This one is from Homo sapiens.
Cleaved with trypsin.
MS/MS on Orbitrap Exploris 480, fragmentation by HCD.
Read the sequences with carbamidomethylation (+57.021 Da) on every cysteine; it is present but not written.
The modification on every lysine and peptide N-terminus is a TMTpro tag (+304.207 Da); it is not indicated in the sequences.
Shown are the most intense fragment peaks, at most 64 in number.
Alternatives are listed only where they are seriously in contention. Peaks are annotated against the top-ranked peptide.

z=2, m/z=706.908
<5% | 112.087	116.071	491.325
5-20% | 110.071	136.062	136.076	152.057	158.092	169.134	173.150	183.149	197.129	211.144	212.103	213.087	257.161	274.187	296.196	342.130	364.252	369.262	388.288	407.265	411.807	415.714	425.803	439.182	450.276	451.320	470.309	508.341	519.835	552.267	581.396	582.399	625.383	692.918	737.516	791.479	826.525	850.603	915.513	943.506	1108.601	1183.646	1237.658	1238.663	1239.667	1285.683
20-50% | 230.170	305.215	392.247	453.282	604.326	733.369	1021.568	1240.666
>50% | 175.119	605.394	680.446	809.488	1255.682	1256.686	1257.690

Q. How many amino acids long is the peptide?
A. 10 residues long.

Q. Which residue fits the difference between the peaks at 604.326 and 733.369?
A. Peak-to-peak difference 129.043; matches glutamate (E), residue mass 129.043.

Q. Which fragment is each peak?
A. 112.087 imm R-NH3, 158.092 y1-NH3, 175.119 y1, 257.161 y2-NH3, 274.187 y2, 296.196 internal PVV, 305.215 cleaved tag, 342.130 internal PDE, 364.252 a1, 392.247 b1, 407.265 internal PLPV, 439.182 internal PDEP, 453.282 y4-NH3, 470.309 y4, 552.267 internal PDEPL, 604.326 b3, 680.446 y6, 733.369 b4, 791.479 y7-H2O, 809.488 y7, 915.513 a6, 943.506 b6, 1021.568 y9

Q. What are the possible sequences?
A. SPDEPLPVVR [99%]